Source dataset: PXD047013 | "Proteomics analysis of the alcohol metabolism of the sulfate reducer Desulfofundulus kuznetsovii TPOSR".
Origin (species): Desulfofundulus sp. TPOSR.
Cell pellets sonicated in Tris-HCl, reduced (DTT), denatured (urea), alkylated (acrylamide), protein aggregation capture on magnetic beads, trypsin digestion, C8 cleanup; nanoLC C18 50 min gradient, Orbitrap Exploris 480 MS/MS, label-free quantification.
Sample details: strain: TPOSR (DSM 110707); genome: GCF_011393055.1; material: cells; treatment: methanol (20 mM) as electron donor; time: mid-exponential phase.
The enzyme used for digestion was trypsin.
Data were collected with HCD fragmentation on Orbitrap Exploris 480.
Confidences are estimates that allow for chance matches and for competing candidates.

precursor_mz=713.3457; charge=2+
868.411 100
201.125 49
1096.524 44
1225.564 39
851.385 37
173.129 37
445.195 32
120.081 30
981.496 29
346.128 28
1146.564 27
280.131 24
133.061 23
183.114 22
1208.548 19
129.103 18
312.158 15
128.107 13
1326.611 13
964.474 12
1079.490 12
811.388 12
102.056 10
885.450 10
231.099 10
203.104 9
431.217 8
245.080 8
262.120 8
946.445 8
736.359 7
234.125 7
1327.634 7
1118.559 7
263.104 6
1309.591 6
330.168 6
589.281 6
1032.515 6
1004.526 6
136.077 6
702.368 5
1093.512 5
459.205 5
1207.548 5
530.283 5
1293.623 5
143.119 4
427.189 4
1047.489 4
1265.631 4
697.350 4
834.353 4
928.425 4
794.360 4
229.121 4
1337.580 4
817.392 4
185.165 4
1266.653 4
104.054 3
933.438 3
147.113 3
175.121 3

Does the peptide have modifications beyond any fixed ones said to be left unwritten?
No, none.

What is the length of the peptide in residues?
12 residues in total.

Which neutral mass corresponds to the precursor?
By the relation M = (m/z − 1.00728) × 2, M is 1424.677 Da.

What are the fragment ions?
immonium E at 102.056; immonium F at 120.081; y1 at 133.061; a2 at 173.129; b2-H2O at 183.114; b2 at 201.125; internal TE-CO at 203.104; internal DI at 229.121; internal TE at 231.099; internal ED at 245.080; y2-H2O at 262.120; y2-NH3 at 263.104; y2 at 280.131; b3-H2O at 312.158; b3 at 330.168; internal TED at 346.128; b4-H2O at 427.189; b4 at 445.195; y5 at 697.350; y6-NH3 at 794.360; y6 at 811.388; y7-NH3 at 851.385; y7 at 868.411; b8 at 885.450; y8-NH3 at 964.474; y8 at 981.496; a9 at 1004.526; b9 at 1032.515; y9-NH3 at 1079.490; y9 at 1096.524; a10 at 1118.559; b10 at 1146.564; y10-H2O at 1207.548; y10-NH3 at 1208.548; y10 at 1225.564; a11 at 1265.631; b11 at 1293.623; y11-NH3 at 1309.591; y11 at 1326.611

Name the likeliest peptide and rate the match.
1. VTEDIGNRFNFN (prob. 99%)

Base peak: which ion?
The annotation at m/z 868.411 is y7, which stands for the last 7 residues (GNRFNFN), charge 1+.

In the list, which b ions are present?
b2, b3, b4, b8, b9, b10 and b11.

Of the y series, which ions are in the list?
y1, y2, y5, y6, y7, y8, y9, y10 and y11.